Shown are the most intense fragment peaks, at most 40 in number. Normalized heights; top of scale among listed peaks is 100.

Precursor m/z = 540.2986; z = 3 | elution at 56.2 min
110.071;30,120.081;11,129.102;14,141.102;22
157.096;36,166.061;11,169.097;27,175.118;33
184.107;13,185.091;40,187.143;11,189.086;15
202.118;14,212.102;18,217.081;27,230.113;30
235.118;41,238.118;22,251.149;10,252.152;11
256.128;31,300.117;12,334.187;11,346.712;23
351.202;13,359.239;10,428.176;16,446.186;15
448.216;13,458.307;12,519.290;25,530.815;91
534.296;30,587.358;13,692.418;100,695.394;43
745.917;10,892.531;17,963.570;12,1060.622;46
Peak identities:
- y1 +R, 175.118
- y3 +IA, 359.239
- y4 +V, 458.307
- y6 +PH, 692.418
- y6²⁺, 346.712
- y8 +SI, 892.531
- y9 +A, 963.570
- y10 +P, 1060.622
- y10²⁺, 530.815
- y11²⁺ +L, 587.358
- y13²⁺ +DT, 695.394
- y14²⁺ +T, 745.917
- b2 +[+57.0215]-AT, 230.113
- b4 +DT, 446.186
- b2-H2O, 212.102
- b4-H2O, 428.176
- a2, 202.118
- precursor-H2O³⁺, 534.296
- internal PA-CO, 141.102
- internal PA, 169.097
- internal TD-CO, 189.086
- internal TD, 217.081
- internal PH, 235.118
- internal PAS-H2O, 238.118
- internal PAS, 256.128
- internal PHV, 334.187
- imm. H, 110.071
Ranked matches:
1) [+57.0215]-ATDTLPASIPHVIAR: moderate

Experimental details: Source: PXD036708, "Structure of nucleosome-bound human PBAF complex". The material is from Homo sapiens. Sample details: strain: Expi293F; material: purified recombinant PBAF complex bound to acetylated nucleosome; treatment: DSS cross-linking with ADP-BeF3. Enzyme: trypsin. Acquisition: HCD on Q Exactive.